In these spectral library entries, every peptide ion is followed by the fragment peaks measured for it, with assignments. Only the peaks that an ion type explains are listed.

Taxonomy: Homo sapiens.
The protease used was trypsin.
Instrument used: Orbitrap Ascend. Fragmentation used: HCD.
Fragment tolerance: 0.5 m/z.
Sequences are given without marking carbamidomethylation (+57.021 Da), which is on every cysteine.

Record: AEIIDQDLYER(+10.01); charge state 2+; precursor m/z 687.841
136.08:22 immonium Y,
173.13:21 a2,
185.08:15 y1,
201.04:54 b2,
314.11:28 y2 or b3,
531.24:13 y8^2+,
590.43:26 y4,
679.02:21 prec-18^2+,
705.36:20 y5,
785.41:17 b7,
833.50:46 y6,
948.49:100 y7,
1061.55:61 y8
Probability correct: 0.99

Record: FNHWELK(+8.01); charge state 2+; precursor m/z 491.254
137.14:100 y1-18,
155.08:53 y1,
245.03:25 b2-17,
268.17:46 y2,
382.12:30 b3-17,
399.16:35 b3,
482.44:57 prec-18^2+,
566.31:30 y4-17,
583.37:46 y4,
585.19:24 b4,
697.33:31 b5-17,
714.34:37 b5,
720.42:42 y5
Probability correct: 0.99

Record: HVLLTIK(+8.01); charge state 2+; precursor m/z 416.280
137.13:100 y1-18,
155.15:64 y1,
209.08:99 a2,
237.11:87 b2,
268.20:20 y2,
298.18:8 y5^2+,
332.20:43 b3-18,
350.16:42 b3,
351.12:9 b3 13C,
369.22:23 y3,
435.33:10 a4,
445.29:8 b4-18,
463.34:47 b4,
482.40:12 y4,
536.39:8 a5,
546.32:74 b5-18,
564.40:31 b5,
595.41:45 y5,
694.56:35 y6
Probability correct: 0.98

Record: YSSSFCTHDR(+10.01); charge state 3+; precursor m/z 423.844
136.09:100 immonium Y,
185.10:18 y1,
223.08:11 a2,
349.78:14 y5^2+,
408.25:20 b7-18^2+,
418.21:51 prec-18^3+,
437.18:12 y3,
538.28:35 y4,
698.34:43 y5,
845.42:19 y6,
932.39:16 y7
Probability correct: 0.99

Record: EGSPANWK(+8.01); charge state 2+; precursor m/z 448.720
155.08:17 y1,
169.02:21 b2-18,
256.07:12 b3-18,
312.14:100 y5^2+,
341.19:34 y2,
353.21:13 b4-18,
438.27:14 y3-17,
455.30:34 y3,
526.32:56 y4,
606.30:12 y5-17,
623.40:73 y5
Probability correct: 0.99

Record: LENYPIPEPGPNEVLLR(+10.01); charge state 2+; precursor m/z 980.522
185.12:6 y1,
215.10:4 a2,
243.09:10 b2,
357.09:23 b3,
358.09:4 b3 13C,
454.19:4 y8^2+,
492.20:14 a4,
502.76:18 y9^2+,
510.24:7 y4,
589.32:5 a5,
600.30:4 b5-17,
615.73:13 y11^2+,
617.31:7 b5,
702.39:8 a6,
713.28:4 b6-17,
730.42:8 b6,
850.48:3 y7,
907.63:5 y8,
986.50:4 y9-18,
1004.59:49 y9,
1230.66:100 y11,
1231.58:7 y11 13C,
1343.74:10 y12,
1440.81:63 y13,
1441.80:4 y13 13C
Probability correct: 0.99